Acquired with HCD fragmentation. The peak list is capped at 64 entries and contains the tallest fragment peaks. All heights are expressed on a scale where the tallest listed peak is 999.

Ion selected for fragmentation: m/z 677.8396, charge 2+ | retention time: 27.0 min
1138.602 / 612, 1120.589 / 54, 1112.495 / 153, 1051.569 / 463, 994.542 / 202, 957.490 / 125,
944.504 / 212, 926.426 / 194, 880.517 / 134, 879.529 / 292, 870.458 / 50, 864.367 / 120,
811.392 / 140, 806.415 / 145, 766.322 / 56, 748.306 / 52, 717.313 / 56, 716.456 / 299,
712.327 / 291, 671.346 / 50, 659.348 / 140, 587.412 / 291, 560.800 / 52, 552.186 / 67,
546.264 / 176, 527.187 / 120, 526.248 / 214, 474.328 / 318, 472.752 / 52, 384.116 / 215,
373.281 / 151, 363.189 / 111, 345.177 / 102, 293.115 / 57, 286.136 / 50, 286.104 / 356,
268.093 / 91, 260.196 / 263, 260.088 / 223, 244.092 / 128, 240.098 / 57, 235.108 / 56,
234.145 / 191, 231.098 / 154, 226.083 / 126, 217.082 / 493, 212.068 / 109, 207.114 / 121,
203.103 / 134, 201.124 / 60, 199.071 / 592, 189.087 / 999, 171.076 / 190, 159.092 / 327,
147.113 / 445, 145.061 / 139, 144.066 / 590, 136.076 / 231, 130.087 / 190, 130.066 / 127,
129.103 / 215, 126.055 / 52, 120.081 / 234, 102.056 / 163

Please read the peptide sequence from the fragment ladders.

Since the precursor at m/z 677.8396 has charge 2+, its neutral mass is 1353.665 Da.

The y-ion series, read from the C-terminus, with a start of 19.018 (water plus a proton):
y1 147.113: +128.095 = K
y2 260.196: +113.083 = L/I
y3 373.281: +113.085 = L/I
y4 474.328: +101.047 = T
y5 587.412: +113.084 = L/I
y6 716.456: +129.044 = E
y8 994.542: +278.086 = possibly D + Y, or M + M(+15.99)
y9 1051.569: +57.027 = G
y10 1138.602: +87.033 = S
Going from the last y ion to the whole peptide (MH+): 216.07 = possibly D + T, or E + S

Partial sequence: {216.07}SG{278.086}ELTLLK. Mass does not tell L from I, so L stands for either.

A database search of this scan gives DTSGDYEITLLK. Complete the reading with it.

216.07 = DT (calculated 216.075)
278.086 = DY (calculated 278.090)
Peptide mass: 1353.666 Da (calculated).

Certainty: 99%
Assigned peaks:
y1: 147.113
y2: 260.196
y3: 373.281
y4: 474.328
y5: 587.412
y6: 716.456
y8: 994.542
y9: 1051.569
y10: 1138.602
b2: 217.082
y1-H2O: 129.103
y1-NH3: 130.087
y10-H2O: 1120.589
y10-H2O²⁺: 560.800
b2-H2O: 199.071
b3-H2O: 286.104
a2: 189.087
internal SG: 145.061
internal SGD: 260.088
internal YE: 293.115
immonium E: 102.056
immonium Y: 136.076